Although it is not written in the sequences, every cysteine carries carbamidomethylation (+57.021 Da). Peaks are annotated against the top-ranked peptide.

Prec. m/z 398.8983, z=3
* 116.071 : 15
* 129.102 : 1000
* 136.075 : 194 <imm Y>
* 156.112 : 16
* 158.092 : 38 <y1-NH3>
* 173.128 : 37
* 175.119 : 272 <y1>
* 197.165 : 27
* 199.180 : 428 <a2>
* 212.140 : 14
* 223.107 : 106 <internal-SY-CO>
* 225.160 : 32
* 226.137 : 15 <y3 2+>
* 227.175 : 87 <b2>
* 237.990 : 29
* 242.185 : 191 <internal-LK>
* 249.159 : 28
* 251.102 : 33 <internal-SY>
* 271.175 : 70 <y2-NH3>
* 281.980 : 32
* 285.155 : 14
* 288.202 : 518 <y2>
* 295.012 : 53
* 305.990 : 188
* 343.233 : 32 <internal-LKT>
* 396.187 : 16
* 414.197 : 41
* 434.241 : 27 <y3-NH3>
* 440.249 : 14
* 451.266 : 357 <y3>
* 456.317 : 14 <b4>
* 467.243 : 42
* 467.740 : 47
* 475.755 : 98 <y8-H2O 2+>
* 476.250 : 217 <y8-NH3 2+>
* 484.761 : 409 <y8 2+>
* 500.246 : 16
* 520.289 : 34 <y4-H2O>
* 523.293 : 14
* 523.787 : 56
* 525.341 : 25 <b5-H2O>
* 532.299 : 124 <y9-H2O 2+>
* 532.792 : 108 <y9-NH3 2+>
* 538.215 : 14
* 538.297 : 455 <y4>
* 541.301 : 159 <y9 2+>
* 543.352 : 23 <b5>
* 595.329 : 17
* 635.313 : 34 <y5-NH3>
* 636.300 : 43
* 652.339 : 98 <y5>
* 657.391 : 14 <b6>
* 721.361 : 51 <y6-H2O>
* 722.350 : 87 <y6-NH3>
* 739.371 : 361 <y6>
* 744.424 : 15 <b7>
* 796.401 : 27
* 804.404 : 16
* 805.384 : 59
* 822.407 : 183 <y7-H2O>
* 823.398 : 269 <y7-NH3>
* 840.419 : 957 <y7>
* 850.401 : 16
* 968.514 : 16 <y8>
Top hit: LLKTSNSYLR (0.99)
Backbone bonds with an ion: 9 of 9 | Species: Homo sapiens | Observed mass: 1193.673 Da

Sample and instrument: Source organism: Homo sapiens. The digesting enzyme was trypsin. Fragmentation was done with HCD.